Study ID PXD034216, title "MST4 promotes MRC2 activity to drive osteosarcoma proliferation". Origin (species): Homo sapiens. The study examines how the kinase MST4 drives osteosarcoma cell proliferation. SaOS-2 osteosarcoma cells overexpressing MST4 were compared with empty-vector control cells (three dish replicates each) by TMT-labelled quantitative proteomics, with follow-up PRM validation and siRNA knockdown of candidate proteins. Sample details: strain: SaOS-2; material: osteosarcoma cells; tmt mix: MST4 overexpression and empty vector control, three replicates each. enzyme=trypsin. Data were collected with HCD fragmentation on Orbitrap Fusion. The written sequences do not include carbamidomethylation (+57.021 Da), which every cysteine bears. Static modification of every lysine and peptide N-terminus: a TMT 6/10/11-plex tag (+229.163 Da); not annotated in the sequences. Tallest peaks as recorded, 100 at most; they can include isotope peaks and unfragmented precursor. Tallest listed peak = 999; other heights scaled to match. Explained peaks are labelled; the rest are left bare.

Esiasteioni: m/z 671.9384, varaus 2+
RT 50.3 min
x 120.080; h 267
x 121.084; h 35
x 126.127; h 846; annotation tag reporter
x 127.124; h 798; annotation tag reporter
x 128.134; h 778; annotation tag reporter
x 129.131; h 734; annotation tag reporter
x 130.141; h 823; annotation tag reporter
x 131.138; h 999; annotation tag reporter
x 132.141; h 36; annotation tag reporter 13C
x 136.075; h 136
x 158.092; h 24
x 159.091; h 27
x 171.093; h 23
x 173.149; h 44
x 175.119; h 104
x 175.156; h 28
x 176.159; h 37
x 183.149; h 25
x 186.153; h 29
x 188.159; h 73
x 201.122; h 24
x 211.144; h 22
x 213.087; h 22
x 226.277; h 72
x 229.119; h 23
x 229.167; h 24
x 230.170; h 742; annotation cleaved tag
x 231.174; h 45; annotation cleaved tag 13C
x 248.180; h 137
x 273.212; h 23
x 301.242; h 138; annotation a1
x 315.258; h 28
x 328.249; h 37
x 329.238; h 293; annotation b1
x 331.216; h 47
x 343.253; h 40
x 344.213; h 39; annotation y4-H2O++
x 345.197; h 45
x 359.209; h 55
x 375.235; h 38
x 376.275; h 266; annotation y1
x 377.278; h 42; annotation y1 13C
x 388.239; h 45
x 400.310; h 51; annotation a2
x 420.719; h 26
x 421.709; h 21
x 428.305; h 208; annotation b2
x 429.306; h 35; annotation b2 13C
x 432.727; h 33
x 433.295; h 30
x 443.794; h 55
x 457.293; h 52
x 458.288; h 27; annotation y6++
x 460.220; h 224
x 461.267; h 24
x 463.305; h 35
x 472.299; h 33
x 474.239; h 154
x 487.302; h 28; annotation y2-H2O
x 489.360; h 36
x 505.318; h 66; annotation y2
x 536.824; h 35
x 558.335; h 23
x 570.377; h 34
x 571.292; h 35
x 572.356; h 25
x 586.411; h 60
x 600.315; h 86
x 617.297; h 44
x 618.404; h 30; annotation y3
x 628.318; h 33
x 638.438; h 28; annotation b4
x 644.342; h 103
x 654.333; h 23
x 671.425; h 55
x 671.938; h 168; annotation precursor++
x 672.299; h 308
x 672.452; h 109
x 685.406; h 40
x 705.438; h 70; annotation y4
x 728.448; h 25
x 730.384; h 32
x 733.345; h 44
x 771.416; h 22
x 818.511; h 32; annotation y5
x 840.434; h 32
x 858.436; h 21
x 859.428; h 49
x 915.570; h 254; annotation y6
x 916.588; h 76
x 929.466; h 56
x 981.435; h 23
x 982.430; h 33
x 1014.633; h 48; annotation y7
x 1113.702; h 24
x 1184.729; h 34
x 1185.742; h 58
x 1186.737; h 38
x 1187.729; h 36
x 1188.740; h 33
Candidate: VVPLSLEK
Reliability: 99%
Chemical formula: C57[13C]8H113N11[15N]2O16
Monoisotopic mass: 1341.8637 Da
Intensity explained: 66%
Bond coverage: 7 of 7
Protein match: G protein-regulated inducer of neurite outgrowth 1 (GPRIN1, Q7Z2K8)
Location: 710-717
Neutral mass: 1341.862 Da